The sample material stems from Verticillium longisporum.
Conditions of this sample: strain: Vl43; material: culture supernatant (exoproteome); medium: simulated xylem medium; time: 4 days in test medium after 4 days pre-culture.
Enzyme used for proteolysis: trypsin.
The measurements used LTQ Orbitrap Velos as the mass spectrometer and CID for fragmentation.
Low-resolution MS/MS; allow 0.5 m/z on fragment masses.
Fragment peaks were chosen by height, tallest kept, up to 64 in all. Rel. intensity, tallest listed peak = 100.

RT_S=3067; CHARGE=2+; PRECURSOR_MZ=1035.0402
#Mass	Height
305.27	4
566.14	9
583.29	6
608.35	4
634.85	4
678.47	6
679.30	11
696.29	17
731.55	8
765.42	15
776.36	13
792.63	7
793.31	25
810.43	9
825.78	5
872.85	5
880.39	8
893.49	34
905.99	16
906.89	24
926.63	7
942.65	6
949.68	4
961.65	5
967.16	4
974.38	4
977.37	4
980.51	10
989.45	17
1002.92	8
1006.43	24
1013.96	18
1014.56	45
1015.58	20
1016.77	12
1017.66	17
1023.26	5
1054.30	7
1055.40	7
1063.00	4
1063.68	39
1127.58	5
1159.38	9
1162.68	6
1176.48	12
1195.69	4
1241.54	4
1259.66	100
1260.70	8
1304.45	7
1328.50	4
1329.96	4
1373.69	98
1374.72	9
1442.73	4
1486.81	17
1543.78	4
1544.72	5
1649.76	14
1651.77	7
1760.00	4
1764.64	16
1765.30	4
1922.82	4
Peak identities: 305.27: y3, 765.42: y7, 893.49: y8, 1063.68: y10, 1162.68: y11, 1259.66: y12, 1373.69: y13, 1486.81: y14, 1649.76: y15, 906.89: y16 2+, 942.65: y17 2+, 583.29: b5, 696.29: b6, 810.43: b7, 1176.48: b11, 1304.45: b12, 1651.77: b15, 1764.64: b16, 1922.82: b18, 1241.54: y12-H2O, 566.14: b5-NH3, 679.30: b6-NH3, 793.31: b7-NH3, 1159.38: b11-NH3, 989.45: b9-NH3 or y9-NH3, 1006.43: y9 or b9, 1260.70: y12 iso1
Top hit: ANAYYINPVGIQSM[Oxidation]ILSAK
Probability: 99%
Close rivals: none
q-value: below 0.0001
Observed mass: 2068.066 Da
Order not shown by the fragments: A1-N2, G10-I11, S13-I15, S17-A18